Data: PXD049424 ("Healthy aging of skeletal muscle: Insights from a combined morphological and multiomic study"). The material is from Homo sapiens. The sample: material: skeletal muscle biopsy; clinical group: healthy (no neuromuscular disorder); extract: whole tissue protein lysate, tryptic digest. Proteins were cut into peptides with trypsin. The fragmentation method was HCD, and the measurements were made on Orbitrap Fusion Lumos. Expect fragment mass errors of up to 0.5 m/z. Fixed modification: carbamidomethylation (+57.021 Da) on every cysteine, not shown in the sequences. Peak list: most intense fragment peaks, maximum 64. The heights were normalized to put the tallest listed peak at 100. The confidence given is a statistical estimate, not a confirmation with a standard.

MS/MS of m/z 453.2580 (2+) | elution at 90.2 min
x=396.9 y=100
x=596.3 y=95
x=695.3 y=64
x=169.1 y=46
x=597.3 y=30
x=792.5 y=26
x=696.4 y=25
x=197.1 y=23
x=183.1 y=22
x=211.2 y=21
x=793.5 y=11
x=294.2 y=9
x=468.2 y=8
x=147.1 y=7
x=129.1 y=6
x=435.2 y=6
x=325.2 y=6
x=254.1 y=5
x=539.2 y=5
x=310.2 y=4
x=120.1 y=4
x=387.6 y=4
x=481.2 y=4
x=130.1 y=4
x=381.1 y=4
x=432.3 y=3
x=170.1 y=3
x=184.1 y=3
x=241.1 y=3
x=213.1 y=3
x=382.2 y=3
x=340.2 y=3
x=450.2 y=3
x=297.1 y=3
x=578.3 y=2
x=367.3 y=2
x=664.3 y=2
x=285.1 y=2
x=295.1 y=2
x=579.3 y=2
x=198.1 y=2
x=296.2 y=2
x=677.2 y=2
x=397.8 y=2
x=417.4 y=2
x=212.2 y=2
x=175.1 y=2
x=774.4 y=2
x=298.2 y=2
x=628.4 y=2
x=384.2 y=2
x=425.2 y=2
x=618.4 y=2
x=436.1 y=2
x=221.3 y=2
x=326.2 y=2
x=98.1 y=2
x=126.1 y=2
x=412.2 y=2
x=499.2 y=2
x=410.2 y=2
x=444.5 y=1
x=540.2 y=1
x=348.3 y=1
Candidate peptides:
#1 LPVGASSFK [firm, 99%]
Modified residues: none
Precursor mass error: -0.4 ppm
Share of listed intensity explained: 73%
Bond coverage: 8 of 8
Source protein: Beta-enolase (ENO3, P13929)
Location: 171-179
Organism: Homo sapiens
Measured neutral mass: 904.501 Da
Termini: one end was not made by the enzyme
Order taken from the database: none
Ion assignments: 120.1 F immonium; 129.1 y1-H2O; 147.1 y1; 183.1 a2; 211.2 b2; 294.2 y2; 310.2 b3; 367.3 b4; 381.1 y3; 396.9 y8^2; 450.2 y4-H2O; 468.2 y4; 539.2 y5; 540.2 y5 13C; 578.3 y6-H2O; 596.3 y6; 597.3 y6 13C; 695.3 y7; 696.4 y7 13C; 792.5 y8; 793.5 y8 13C